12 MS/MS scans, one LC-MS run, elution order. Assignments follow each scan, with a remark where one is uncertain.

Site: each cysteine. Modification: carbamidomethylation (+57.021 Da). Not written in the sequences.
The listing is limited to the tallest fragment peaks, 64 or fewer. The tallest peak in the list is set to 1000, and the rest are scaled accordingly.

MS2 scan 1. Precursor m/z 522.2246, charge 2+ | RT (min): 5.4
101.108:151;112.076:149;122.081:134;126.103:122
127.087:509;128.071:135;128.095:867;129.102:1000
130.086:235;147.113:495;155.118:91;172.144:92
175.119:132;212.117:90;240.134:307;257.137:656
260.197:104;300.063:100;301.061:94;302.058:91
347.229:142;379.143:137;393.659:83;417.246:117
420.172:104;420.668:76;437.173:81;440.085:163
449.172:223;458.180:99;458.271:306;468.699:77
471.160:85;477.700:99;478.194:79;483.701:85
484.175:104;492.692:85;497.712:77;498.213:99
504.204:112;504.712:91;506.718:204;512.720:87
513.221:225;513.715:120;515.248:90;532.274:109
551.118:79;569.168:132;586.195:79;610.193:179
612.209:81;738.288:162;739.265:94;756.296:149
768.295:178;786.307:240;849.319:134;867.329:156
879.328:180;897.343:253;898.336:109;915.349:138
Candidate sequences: unknown
Precursor neutral mass: 1042.435 Da

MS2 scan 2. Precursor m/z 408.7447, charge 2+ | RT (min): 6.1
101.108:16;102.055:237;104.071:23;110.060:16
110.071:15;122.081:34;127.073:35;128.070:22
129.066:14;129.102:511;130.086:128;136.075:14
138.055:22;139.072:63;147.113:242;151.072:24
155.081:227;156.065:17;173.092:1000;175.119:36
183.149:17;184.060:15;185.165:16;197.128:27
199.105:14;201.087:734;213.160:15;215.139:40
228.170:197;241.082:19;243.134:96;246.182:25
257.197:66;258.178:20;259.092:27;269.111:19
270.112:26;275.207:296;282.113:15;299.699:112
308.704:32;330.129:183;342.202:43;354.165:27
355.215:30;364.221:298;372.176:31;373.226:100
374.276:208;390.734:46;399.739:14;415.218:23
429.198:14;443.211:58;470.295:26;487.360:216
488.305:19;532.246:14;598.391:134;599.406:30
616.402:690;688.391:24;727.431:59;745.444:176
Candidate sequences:
* AEEIVKK: 0.95
Formula: C36H65N9O12 | Intensity explained: 87% | From protein: Cysteine synthase (AXG93_4510s1100, A0A176WGR1) | Precursor neutral mass: 815.475 Da
Fragment matches: 101.108 imm(K) | 102.055 imm(E) | 129.102 y1-H2O | 130.086 y1-NH3 | 147.113 y1 | 173.092 a2 | 185.165 internal IV-CO | 201.087 b2 | 213.160 internal IV | 215.139 internal EI-CO | 228.170 internal VK | 241.082 internal EE-H2O | 243.134 internal EI | 257.197 y2-H2O | 258.178 y2-NH3 | 259.092 internal EE | 275.207 y2 | 299.699 y5-H2O^2+ | 308.704 y5^2+ | 330.129 b3 | 342.202 internal EIV | 354.165 internal EEI-H2O | 364.221 y6-H2O^2+ | 372.176 internal EEI | 373.226 y6^2+ | 374.276 y3 | 399.739 precursor-H2O^2+ | 415.218 a4 | 443.211 b4 | 470.295 internal EIVK | 487.360 y4 | 598.391 y5-H2O | 616.402 y5 | 727.431 y6-H2O | 745.444 y6

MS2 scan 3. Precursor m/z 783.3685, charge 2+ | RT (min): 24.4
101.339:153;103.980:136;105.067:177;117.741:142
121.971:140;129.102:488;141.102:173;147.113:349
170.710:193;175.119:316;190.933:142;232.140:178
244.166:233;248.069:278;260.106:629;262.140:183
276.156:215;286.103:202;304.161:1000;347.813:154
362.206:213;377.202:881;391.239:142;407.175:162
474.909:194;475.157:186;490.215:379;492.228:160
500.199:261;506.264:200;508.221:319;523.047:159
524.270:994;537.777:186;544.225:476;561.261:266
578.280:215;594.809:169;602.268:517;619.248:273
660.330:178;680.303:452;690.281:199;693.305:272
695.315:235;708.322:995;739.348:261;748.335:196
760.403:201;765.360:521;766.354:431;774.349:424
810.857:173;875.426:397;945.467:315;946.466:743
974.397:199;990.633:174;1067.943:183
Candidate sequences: no peptide assigned
Precursor neutral mass: 1564.722 Da

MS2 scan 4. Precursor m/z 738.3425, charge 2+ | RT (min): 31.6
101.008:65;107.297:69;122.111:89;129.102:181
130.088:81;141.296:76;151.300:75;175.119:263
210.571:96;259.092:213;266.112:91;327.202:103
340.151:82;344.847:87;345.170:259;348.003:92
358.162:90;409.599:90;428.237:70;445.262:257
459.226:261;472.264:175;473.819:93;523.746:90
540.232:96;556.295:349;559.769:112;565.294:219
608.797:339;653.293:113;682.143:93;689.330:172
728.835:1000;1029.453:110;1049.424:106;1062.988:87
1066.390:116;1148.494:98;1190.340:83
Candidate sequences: unassigned
Precursor neutral mass: 1474.670 Da

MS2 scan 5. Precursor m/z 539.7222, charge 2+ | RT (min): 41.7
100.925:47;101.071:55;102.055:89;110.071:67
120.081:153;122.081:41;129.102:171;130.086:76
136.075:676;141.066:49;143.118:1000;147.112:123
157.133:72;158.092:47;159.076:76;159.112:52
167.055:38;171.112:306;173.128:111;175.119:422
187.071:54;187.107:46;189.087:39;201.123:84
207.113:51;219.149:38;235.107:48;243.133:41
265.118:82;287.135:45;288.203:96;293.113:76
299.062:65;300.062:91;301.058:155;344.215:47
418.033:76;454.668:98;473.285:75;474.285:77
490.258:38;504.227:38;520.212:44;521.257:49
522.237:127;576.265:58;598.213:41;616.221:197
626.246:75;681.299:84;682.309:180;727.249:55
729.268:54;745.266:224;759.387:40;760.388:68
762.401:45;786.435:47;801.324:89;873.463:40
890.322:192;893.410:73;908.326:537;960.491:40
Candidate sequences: no reliable match
Precursor neutral mass: 1077.430 Da

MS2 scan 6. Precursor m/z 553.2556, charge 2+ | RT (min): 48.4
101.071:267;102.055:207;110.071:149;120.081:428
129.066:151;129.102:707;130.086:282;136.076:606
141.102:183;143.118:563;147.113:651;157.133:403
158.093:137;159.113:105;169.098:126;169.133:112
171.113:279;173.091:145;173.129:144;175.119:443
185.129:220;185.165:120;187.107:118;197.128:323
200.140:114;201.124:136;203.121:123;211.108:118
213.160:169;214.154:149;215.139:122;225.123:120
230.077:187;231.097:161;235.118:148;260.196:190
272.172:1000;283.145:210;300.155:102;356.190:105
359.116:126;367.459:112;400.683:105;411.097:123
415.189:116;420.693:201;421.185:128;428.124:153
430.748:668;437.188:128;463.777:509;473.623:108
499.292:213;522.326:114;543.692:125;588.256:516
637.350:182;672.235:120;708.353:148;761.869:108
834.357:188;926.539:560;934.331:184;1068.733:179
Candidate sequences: unidentified
Precursor neutral mass: 1104.497 Da

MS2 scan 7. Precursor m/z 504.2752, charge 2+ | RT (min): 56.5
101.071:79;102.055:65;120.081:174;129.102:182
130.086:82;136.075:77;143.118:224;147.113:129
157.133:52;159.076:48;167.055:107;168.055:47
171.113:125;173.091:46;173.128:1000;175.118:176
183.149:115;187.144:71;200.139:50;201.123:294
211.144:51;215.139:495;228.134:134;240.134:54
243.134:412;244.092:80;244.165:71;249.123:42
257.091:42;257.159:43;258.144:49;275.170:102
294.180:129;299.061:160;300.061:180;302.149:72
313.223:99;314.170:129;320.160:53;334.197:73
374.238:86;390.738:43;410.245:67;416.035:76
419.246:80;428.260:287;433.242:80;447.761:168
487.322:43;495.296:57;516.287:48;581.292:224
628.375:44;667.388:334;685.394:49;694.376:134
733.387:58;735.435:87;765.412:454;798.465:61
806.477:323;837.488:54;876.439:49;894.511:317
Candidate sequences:
* IEAIGTEFK: 0.85
Formula: C46H74N10O15 | Intensity explained: 30% | From protein: C2H2-type domain-containing protein (AXG93_700s1090, A0A176WNN3) | Precursor neutral mass: 1006.536 Da
Fragment matches: 102.055 imm(E) | 120.081 imm(F) | 129.102 y1-H2O | 130.086 y1-NH3 | 147.113 y1 | 215.139 a2 | 243.134 b2 | 294.180 y2 | 314.170 b3 | 581.292 y5 | 694.376 y6 | 765.412 y7 | 876.439 y8-H2O
Looks chimeric with: TVATFIVQK [z=2] - 201.123 b2 | 275.170 y2 | 374.238 y3 | 487.322 y4 | 735.435 y6 | 806.477 y7

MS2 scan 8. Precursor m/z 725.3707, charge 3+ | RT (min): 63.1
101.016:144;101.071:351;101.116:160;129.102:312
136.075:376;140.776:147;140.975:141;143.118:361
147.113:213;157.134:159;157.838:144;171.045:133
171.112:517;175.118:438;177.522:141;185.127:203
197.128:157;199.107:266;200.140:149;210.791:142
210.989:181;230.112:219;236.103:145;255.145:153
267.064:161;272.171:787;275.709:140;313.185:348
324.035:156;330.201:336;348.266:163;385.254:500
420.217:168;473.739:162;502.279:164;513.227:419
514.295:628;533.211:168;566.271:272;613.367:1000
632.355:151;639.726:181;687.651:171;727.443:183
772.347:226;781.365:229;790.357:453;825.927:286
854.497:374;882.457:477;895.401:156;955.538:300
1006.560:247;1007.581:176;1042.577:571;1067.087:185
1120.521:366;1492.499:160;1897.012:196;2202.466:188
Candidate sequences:
* VASKDDSSPSSASTQLVELPR: 0.90
Formula: C90H152N26O36 | Intensity explained: 41% | Precursor neutral mass: 2173.090 Da
Fragment matches: 101.071 imm(Q) | 143.118 a2 | 171.112 b2 | 175.118 y1 | 255.145 y2-NH3 | 272.171 y2 | 385.254 y3 | 514.295 y4 | 613.367 y5 | 772.347 b8-H2O | 781.365 b16^2+ | 790.357 b8 | 854.497 y7 | 1042.577 y9

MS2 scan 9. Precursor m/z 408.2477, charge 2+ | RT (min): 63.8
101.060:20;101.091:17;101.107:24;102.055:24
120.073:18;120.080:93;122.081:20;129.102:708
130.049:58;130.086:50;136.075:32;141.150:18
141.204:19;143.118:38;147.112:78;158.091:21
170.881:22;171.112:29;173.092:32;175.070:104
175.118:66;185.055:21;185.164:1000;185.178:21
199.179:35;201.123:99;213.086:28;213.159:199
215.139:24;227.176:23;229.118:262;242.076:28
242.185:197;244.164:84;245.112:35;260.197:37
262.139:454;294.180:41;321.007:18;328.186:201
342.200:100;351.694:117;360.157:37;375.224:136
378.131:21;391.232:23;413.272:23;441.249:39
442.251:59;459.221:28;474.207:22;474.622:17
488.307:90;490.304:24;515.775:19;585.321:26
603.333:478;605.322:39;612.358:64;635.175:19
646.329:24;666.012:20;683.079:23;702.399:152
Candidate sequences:
* IVDIDLK: 0.70
* LVDLLDK: 0.20
Different peptides fit this precursor.
Precursor neutral mass: 814.481 Da
Fragment matches (best match): 101.107 imm(K) | 129.102 y1-H2O | 130.086 y1-NH3 | 147.112 y1 | 185.164 a2 | 201.123 internal DI-CO | 213.159 b2 | 229.118 internal DI | 242.185 y2-H2O | 260.197 y2 | 328.186 b3 | 342.200 internal IDL | 375.224 y3 | 488.307 y4 | 585.321 y5-H2O | 603.333 y5 | 702.399 y6

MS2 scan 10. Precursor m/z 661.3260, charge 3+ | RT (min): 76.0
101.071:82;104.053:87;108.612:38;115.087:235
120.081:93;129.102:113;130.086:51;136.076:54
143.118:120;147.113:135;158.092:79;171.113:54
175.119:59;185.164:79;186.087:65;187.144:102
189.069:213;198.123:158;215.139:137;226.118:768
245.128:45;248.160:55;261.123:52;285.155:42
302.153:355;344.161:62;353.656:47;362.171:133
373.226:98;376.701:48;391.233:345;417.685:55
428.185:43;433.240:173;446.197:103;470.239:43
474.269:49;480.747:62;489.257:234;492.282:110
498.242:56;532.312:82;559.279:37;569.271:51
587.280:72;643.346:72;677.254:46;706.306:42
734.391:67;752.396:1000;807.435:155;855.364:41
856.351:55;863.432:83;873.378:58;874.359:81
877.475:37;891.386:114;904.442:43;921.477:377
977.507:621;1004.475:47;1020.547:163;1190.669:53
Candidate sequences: not identified
Precursor neutral mass: 1980.956 Da

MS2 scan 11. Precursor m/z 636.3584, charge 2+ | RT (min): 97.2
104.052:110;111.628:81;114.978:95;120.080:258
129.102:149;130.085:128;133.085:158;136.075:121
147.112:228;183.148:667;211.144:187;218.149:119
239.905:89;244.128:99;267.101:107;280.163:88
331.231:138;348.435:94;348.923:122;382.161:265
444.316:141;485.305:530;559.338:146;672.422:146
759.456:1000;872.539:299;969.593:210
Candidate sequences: unassigned
Precursor neutral mass: 1270.702 Da

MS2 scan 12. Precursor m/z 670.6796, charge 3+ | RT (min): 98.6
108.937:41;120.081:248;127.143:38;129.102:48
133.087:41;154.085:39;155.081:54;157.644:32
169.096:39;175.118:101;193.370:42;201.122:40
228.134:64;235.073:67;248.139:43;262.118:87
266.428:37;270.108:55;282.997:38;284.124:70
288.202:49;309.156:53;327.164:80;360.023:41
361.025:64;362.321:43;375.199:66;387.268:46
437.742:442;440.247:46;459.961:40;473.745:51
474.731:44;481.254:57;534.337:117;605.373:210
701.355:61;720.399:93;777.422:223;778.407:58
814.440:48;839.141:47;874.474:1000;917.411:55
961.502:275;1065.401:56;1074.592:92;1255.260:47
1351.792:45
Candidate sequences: no confident match
Precursor neutral mass: 2009.017 Da

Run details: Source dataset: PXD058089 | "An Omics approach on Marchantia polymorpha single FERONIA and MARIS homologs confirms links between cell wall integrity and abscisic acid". Derived from Marchantia polymorpha. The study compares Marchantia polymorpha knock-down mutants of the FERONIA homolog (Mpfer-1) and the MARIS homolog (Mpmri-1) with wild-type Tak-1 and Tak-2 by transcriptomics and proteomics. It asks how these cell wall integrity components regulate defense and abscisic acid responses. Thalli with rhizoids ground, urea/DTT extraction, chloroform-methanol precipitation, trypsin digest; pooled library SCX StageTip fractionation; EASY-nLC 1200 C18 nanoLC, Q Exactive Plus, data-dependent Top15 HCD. Sample details: run type: fraction series; material: thallus with rhizoids; pooled conditions: Tak-1, Tak-2, Mpfer-1, Mpmri-1; extract: strong cation exchange fractionation; fraction: SCX fraction 6. Proteolytic enzyme: trypsin. Spectra were acquired by HCD fragmentation; the instrument was Q Exactive Plus.